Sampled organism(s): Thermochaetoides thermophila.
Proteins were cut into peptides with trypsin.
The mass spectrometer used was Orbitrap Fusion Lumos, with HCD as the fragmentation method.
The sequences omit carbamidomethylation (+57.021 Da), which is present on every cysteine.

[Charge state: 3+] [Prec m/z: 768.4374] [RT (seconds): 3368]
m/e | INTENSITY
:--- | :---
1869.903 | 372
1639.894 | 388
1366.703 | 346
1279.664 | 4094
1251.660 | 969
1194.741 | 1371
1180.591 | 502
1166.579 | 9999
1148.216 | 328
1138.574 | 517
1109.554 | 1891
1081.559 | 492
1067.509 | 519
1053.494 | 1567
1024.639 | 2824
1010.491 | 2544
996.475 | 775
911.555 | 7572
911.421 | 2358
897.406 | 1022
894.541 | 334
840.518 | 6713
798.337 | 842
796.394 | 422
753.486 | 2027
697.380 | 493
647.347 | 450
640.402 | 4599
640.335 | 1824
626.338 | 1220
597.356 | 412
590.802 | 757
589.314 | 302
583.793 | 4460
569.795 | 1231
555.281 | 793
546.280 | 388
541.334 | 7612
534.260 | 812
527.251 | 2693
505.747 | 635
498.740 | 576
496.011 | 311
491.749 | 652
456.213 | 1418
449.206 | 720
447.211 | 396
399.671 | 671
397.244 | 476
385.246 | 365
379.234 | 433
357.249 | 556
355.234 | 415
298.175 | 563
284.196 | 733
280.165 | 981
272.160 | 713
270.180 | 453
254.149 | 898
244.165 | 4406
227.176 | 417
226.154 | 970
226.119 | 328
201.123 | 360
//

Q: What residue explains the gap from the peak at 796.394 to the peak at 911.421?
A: The residue mass of aspartate (D) is 115.027, which matches the gap of 115.027.

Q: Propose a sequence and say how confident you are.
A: LPQDRADDVVGILASIVPSLPK
ID confidence: 0.99

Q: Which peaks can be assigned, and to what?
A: 201.123 = SI internal; 226.119 = PQ internal; 226.154 = y2-H2O; 227.176 = IL internal; 244.165 = y2; 254.149 = LAS-H2O internal; 270.180 = VGI internal; 272.160 = LAS internal; 280.165 = PSL-H2O internal; 284.196 = GIL internal; 298.175 = PSL internal; 355.234 = GILA internal; 357.249 = y3; 385.246 = ILAS internal; 397.244 = SIVP internal; 447.211 = b8-H2O++; 456.213 = b8++; 505.747 = b9++; 541.334 = y5; 546.280 = b10-H2O++; 555.281 = b10++; 583.793 = b11++; 640.335 = b12++; 640.402 = y6; 753.486 = y7; 796.394 = b7; 840.518 = y8; 911.421 = b8; 911.555 = y9; 1010.491 = b9; 1024.639 = y10; 1081.559 = a10; 1109.554 = b10; 1166.579 = b11; 1194.741 = y12; 1251.660 = a12; 1279.664 = b12

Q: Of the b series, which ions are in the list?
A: b7, b8, b9, b10, b11 and b12.